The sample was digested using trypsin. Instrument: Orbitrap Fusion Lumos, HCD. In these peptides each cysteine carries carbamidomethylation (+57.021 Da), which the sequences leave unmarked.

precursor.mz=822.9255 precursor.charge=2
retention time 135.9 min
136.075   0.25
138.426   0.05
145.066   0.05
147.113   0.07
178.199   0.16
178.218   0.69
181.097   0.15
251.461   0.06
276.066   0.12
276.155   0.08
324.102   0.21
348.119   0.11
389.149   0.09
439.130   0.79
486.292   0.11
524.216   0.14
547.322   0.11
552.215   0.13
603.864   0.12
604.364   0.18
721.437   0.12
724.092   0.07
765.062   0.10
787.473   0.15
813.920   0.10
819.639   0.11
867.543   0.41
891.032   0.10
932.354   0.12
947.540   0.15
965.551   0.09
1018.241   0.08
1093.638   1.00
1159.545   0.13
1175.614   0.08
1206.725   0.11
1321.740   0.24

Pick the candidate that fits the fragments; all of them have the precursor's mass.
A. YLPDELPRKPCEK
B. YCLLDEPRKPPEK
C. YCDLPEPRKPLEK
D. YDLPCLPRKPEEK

Answer C: YCDLPEPRKPLEK. b and y ions matched in the spectrum: 2 for A, 4 for B, 13 for C and 2 for D.

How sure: very strong
Marked peaks: 136.075 = immonium Y, 147.113 = y1, 276.066 = internal CD, 276.155 = y2, 324.102 = b2, 389.149 = internal CDL, 439.130 = b3, 486.292 = y4, 524.216 = a4, 547.322 = y9++, 552.215 = b4, 603.864 = y10++, 604.364 = y10++ M+1, 721.437 = internal PRKPLE, 813.920 = p-H2O++, 867.543 = y7, 1093.638 = y9, 1159.545 = b9, 1206.725 = y10, 1321.740 = y11